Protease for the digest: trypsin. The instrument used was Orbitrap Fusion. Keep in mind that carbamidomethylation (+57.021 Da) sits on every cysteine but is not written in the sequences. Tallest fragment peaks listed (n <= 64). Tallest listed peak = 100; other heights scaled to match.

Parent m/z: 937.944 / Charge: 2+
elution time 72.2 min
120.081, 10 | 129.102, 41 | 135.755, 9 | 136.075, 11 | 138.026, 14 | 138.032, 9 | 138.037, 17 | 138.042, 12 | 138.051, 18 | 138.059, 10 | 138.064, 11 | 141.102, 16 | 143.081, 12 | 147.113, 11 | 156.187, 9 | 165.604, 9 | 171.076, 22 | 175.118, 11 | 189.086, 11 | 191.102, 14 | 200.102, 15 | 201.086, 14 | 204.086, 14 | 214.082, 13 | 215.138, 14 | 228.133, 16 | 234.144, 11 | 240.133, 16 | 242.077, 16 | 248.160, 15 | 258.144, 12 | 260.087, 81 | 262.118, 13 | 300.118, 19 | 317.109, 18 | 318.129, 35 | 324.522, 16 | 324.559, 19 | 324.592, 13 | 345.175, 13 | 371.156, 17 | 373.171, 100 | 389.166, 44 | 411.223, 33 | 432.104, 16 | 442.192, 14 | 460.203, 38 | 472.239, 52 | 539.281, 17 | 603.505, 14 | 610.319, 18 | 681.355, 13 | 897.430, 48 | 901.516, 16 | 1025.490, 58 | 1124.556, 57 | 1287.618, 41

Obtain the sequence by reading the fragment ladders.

The precursor at m/z 937.944 with charge 2+ has a neutral mass of 1873.873 Da.

The y series goes from the C-terminus, and its starting value is water plus a proton (19.018):
y1 147.113: +128.095 = K
y2 248.160: +101.047 = T
y3 411.223: +163.063 = Y
y4 539.281: +128.058 = Q
y5 610.319: +71.038 = A
y6 681.355: +71.036 = A
y8 897.430: +216.075 = maybe D + T, or E + S; order not shown
y9 1025.490: +128.060 = Q
y10 1124.556: +99.066 = V
y11 1287.618: +163.062 = Y
What remains between the final y ion and the whole peptide (MH+)? 587.26 = a gap (residues unknown)

The b-ion series, read from the N-terminus, with a start of 1.007 (one proton):
b2 189.086: +188.079 = maybe G + M, or S + T; order not shown
b3 318.129: +129.043 = E
b4 389.166: +71.037 = A
b5 460.203: +71.037 = A

Across the two ladders, b 460.203 to the complement of y 1287.618: 128.07 = Q

Together the steps give [gap 188.079]EAAQYVQ[gap 216.075]AAQYTK, with each open stretch written as its mass.

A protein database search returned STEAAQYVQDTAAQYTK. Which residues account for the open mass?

Gap 188.079 -> ST (188.080)
Gap 216.075 -> DT (216.075)
The peptide's calculated mass is 1873.869 Da.

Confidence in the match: 99%
Fragment annotation: 129.102 y1-H2O+; 136.075 Y immonium; 143.081 int AA; 147.113 y1+; 171.076 b2-H2O+; 189.086 b2+; 200.102 int AQ; 201.086 int EA; 228.133 int VQ; 248.160 y2+; 300.118 b3-H2O+; 318.129 b3+; 371.156 b4-H2O+; 373.171 int TEAA; 389.166 b4+; 411.223 y3+; 442.192 b5-H2O+; 460.203 b5+; 539.281 y4+; 610.319 y5+; 681.355 y6+; 897.430 y8+; 1025.490 y9+; 1124.556 y10+; 1287.618 y11+